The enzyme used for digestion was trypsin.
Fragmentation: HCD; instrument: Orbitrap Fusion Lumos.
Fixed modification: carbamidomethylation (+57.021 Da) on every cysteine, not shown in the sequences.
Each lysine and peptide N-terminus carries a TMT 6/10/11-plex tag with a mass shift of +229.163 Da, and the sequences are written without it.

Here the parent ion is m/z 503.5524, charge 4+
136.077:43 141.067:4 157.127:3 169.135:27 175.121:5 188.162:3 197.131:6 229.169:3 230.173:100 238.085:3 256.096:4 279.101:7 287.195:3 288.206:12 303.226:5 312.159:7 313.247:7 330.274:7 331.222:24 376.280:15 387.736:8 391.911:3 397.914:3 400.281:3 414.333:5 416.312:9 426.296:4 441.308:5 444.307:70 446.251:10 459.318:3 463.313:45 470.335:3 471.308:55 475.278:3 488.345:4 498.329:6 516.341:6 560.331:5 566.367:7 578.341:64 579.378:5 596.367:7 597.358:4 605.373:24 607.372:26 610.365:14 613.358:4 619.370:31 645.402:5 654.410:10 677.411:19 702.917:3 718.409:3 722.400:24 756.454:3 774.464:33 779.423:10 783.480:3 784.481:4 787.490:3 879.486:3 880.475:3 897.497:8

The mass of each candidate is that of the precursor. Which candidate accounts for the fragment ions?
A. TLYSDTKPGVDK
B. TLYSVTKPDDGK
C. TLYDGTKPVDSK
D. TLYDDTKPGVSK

The answer is TLYDGTKPVDSK, option C.

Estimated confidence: near certain
Fragment matches: 136.077 is imm(Y), 169.135 is int(PV-CO), 197.131 is int(PV), 230.173 is tag ion, 279.101 is int(YD), 303.226 is a1, 312.159 is int(PVD), 331.222 is b1, 376.280 is y1, 387.736 is y5 2+, 416.312 is a2, 426.296 is b2-H2O, 441.308 is int(TK-H2O), 444.307 is b2, 459.318 is int(TK), 463.313 is y2, 498.329 is int(GTK-H2O), 516.341 is int(GTK), 560.331 is y3-H2O, 566.367 is y6 2+, 578.341 is y3, 579.378 is a3, 607.372 is b3, 610.365 is b7-H2O 2+, 619.370 is b7 2+, 645.402 is y8 2+, 677.411 is y4, 702.917 is y9 2+, 722.400 is b4, 756.454 is y5-H2O, 774.464 is y5, 779.423 is b5, 880.475 is b6